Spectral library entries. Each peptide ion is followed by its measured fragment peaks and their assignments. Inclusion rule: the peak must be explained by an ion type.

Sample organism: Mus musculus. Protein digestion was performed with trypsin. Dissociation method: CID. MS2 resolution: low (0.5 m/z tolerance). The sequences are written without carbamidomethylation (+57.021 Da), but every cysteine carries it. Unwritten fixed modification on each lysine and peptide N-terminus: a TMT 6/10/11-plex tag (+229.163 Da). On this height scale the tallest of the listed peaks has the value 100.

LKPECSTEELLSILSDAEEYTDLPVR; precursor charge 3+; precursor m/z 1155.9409
371.21;12% y3
700.34;10% b2 or y6
767.30;20% b9^2+
863.21;14% y7
880.10;41% b11^2+
923.48;24% b12^2+
980.12;17% b13^2+
1037.03;38% b14^2+
1080.33;50% b15^2+
1121.29;33% y9
1138.01;27% b16^2+ or y20-H2O^2+
1237.74;34% b18^2+
1302.33;11% b19^2+
1307.46;26% y11
1383.94;21% y24^2+ or b20^2+
1394.47;40% y12
1395.41;23% y12 13C
1507.64;36% y13
1508.61;17% y13 13C
1548.79;100% b23^2+
Est. probability: 0.99

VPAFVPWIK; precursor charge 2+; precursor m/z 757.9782
301.25;12% a1
329.20;40% b1
376.16;16% y1
489.24;6% y2
593.70;7% y8^2+
644.37;14% b4
715.27;5% a5
743.17;35% b5
748.81;23% p-H2O^2+
772.24;51% y4
773.31;8% y4 13C
854.31;3% y5-NH3
871.53;7% y5
1018.43;5% y6
1139.42;7% b8
1186.52;100% y8
1187.69;17% y8 13C
Est. probability: 0.99